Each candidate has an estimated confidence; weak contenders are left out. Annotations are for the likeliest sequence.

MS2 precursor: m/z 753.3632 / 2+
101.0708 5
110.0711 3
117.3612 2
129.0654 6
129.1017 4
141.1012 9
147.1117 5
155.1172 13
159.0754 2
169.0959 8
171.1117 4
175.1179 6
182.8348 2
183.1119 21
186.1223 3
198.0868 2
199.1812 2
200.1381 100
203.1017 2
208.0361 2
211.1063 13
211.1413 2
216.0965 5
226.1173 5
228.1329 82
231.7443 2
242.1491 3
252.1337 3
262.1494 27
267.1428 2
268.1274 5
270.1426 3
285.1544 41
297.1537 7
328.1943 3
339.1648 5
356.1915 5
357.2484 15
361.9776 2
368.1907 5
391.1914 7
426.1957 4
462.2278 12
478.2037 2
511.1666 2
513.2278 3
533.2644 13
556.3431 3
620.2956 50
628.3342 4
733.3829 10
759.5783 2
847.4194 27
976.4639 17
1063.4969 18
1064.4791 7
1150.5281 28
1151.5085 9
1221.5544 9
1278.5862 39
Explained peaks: 175.12: y(1) +R; 262.15: y(2) +S; 391.19: y(3) +E; 462.23: y(4) +A; 533.26: y(5) +A; 620.30: y(6) +S; 733.38: y(7) +L; 847.42: y(8) +N; 976.46: y(9) +E; 1063.50: y(10) +S; 1150.53: y(11) +S; 1221.55: y(12) +A; 1278.59: y(13) +G; 228.13: b(2) +NL; 285.15: b(3) +G; 356.19: b(4) +A; 211.11: b(2)-NH3; 267.14: b(3)-H2O; 268.13: b(3)-NH3; 339.16: b(4)-NH3; 426.20: b(5)-NH3; 513.23: b(6)-NH3; 200.14: a(2); 328.19: a(4); 101.07: internal GA-CO; 129.07: internal GA; 159.08: internal AS; 171.11: internal LG; 198.09: internal GAS-H2O; 216.10: internal GAS; 242.15: internal LGA
Plausible peptides:
1) NLGASSENLSAAESR: 0.99
Modified residues: none; Theoretical neutral mass: 1504.7118 Da; Precursor mass error: +0.1 ppm; Cleavages seen: 13 of 14; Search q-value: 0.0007; Specificity: one end was not made by the enzyme; Order taken from the database: N1-L2

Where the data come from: Cleavage enzyme: trypsin. Spectra were acquired on Q Exactive. Note that fragments of known charge are reported as if singly charged.